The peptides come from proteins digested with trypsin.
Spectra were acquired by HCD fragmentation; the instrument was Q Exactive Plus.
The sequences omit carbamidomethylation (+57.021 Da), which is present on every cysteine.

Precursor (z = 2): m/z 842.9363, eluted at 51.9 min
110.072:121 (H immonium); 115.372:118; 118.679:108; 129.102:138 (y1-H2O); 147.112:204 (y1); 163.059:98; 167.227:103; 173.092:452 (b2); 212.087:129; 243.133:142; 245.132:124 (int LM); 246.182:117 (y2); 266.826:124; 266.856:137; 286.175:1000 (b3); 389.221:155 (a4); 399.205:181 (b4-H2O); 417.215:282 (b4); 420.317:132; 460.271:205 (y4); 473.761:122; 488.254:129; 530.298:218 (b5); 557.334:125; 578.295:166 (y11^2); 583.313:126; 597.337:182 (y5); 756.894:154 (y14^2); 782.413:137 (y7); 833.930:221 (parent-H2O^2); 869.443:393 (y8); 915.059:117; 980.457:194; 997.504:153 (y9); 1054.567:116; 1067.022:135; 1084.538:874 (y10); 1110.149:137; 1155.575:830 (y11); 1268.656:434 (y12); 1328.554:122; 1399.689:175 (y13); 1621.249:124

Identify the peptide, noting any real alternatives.
TALMLASQSGQHDVVK
ID confidence: 0.99
Close rivals: -